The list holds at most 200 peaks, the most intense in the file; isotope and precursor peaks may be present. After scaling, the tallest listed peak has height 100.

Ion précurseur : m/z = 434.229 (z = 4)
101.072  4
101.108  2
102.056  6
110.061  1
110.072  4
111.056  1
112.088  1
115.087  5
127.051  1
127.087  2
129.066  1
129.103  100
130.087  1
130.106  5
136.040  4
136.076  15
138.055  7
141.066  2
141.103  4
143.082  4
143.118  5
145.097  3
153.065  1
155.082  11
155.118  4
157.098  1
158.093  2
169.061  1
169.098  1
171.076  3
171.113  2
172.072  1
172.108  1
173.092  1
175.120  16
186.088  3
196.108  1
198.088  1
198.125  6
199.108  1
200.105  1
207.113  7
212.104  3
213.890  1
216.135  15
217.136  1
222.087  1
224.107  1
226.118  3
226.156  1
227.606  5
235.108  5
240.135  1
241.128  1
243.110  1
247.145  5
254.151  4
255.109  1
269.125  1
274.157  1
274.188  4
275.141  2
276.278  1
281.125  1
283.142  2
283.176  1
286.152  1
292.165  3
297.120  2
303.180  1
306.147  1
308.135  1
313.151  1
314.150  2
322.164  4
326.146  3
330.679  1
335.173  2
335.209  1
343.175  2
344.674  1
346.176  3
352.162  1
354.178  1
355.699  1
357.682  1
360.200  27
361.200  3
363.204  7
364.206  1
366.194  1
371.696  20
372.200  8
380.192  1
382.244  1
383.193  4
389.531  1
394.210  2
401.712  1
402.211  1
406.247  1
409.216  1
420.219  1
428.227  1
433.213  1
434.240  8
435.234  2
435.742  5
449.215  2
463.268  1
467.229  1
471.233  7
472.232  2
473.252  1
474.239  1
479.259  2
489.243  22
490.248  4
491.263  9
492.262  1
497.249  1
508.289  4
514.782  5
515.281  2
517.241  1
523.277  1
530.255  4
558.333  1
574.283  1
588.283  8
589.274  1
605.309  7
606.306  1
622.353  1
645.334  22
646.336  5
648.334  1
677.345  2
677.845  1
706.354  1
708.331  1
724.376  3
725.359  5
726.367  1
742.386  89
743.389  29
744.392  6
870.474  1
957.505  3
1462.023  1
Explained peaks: 101.072 Q immonium, 101.108 a1, 102.056 E immonium, 112.088 R-NH3 immonium, 115.087 int(AA-CO), 127.087 int(PG-CO), 129.066 int(AG), 129.103 int(GV-CO), 130.106 int(GV-CO) 13C, 136.076 Y immonium, 143.082 int(AA), 145.097 int(TA-CO), 155.082 int(PG), 157.098 int(GV), 158.093 y1-NH3, 172.072 int(GN), 173.092 int(TA), 175.120 y1, 186.088 int(GQ), 198.125 int(SK-H2O), 200.105 int(AAG), 207.113 int(YA-CO), 216.135 int(SK), 217.136 int(SK) 13C, 226.156 int(KP), 235.108 int(YA), 243.110 int(AGN), 254.151 int(PGV), 274.157 b2-H2O, 275.141 b2-NH3, 283.176 int(KPG), 286.152 y2-NH3, 292.165 b2, 303.180 y2, 306.147 int(YAA), 335.209 a3, 343.175 y3-NH3, 344.674 b7-H2O^2+, 346.176 b3-NH3, 360.200 y3, 361.200 y3 13C, 363.204 b3, 364.206 b3 13C, 371.696 y7^2+, 372.200 y7^2+ 13C, 380.192 b8-H2O^2+, 382.244 int(KPGV), 383.193 int(PGVE), 463.268 a5, 471.233 y4-H2O, 472.232 y4-H2O 13C, 473.252 b5-H2O, 474.239 b5-NH3, 479.259 y9^2+, 489.243 y4, 490.248 y4 13C, 491.263 b5, 492.262 b5 13C, 514.782 y10^2+, 515.281 y10^2+ 13C, 588.283 b6-NH3, 605.309 b6, 645.334 y6, 646.336 y6 13C, 677.345 y14-H2O^2+, 677.845 y14-H2O^2+ 13C, 706.354 b7, 724.376 y7-H2O, 725.359 y7-NH3, 726.367 y7-NH3 13C, 742.386 y7, 743.389 y7 13C, 744.392 y7 13C2, 870.474 y8, 957.505 y9
Matches:
- KYAAGNTASKPGVEGQR	99%
Mods: none | Formula: C73H120N24O25 | Monoisotopic mass: 1732.8856 Da | Matched intensity: 79% | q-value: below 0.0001 | Taxon: Neurospora crassa | Measured neutral mass: 1732.887 Da | Residues whose order the peaks leave open: K1-Y2, A4-G5, G12-V13

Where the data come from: The specimen is from Neurospora crassa. Recorded for this sample: strain: FGSC 2489; genotype: wild type; medium: Vogel's salts, pre-grown on 2% sucrose; treatment: D-xylose; dose: 2 mM; time: 2 minute. Proteins were proteolysed with trypsin. Data were collected on Q Exactive.